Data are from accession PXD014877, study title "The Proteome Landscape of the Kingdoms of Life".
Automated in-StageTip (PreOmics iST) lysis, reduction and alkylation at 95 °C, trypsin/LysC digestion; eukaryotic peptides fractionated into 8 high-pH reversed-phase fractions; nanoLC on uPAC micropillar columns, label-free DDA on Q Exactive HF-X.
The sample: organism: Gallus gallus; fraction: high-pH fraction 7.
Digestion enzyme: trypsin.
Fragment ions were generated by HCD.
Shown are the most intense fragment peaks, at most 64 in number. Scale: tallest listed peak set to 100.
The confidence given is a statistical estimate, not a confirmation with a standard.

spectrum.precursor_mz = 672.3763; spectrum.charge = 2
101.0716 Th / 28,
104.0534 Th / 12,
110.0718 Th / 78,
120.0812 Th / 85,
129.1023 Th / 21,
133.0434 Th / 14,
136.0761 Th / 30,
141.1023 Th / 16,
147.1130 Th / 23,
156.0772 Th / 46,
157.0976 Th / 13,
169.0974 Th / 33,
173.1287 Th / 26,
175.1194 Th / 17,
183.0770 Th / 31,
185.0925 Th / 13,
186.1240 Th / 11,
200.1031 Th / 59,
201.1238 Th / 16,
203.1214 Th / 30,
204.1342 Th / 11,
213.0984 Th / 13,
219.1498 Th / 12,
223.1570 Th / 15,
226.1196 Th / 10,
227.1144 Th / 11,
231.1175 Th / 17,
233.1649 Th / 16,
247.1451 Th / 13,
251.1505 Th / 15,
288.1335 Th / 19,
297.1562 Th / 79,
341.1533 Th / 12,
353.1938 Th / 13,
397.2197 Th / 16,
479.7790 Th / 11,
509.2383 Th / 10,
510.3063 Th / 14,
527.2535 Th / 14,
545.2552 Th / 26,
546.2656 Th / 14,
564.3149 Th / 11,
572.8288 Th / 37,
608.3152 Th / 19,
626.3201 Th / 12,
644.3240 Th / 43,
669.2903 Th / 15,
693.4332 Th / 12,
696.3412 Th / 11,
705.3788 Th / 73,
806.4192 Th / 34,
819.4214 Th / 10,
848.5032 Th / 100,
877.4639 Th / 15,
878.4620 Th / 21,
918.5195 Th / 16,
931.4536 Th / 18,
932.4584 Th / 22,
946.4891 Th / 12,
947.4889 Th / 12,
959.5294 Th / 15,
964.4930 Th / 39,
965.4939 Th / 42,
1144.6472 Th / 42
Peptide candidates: {"AQPAQPQLLGLAH": "almost certain, 99%"}
Molecular formula: C60H98N18O17 | Monoisotopic mass: 1342.7357 Da | Bond coverage: 7 of 12 | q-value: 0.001 | Measured neutral mass: 1342.738 Da | Specificity: one end was not made by the enzyme
Explained peaks: 848.5032 y8 | 297.1562 b3 | 110.0718 immonium H | 200.1031 b2 | 156.0772 y1 | 1144.6472 y11 | 572.8288 y11(2+) | 183.0770 b2-NH3 | 101.0716 immonium Q | 397.2197 y4 | 959.5294 y9-NH3 | 510.3063 y5 | 564.3149 y11-NH3(2+) | 227.1144 y2